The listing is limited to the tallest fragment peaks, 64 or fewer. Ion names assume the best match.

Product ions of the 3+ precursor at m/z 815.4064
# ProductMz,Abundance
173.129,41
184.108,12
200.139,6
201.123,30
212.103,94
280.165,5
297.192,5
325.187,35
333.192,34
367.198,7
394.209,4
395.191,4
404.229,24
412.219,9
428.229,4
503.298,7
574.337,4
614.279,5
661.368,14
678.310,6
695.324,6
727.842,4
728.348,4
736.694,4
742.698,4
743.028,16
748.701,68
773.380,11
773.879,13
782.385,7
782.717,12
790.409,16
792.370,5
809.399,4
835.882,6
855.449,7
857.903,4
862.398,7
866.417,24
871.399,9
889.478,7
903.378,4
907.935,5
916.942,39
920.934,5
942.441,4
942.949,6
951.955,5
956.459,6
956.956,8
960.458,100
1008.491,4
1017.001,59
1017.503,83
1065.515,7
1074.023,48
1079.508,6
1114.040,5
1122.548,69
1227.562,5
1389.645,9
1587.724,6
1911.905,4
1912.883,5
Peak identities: 960.46: y16++, 212.10: int PN, 1017.50: y17++ 13C, 1122.55: y19++, 748.70: y19+++, 1017.00: y17++, 1074.02: y18++, 173.13: a2, 916.94: y15++, 325.19: int PNL, 333.19: y2, 201.12: b2, 404.23: y3, 866.42: y14++, 790.41: y7, 661.37: y6, 773.88: y13++ 13C, 184.11: int PN-CO, 782.72: y20+++ 13C, 773.38: y13++, 412.22: b4, 1389.65: y12, 503.30: y4, 1065.52: y18-NH3++, 782.39: y20+++, 889.48: y8, 695.32: y12++, 1114.04: y19-NH3++, 280.17: b3-H2O, 907.94: y15-H2O++, 1008.49: y17-NH3++, 395.19: b4-NH3, 574.34: y5, 857.90: y14-NH3++, 428.23: int AVAW, 809.40: prec-H2O+++, 394.21: b4-H2O
Peptide matches:
1) VTPNLSTWRPC[Carbamidomethyl]DQVESAVAWK	0.99
PTMs: carbamidomethylation on C11 | Error: +0.8 ppm | Bonds covered: 16 of 20 | Species: Photorhabdus laumondii

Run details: The origin of the sample is Photorhabdus laumondii. Proteins were subjected to digestion with trypsin. What were the spectra measured on? Q Exactive.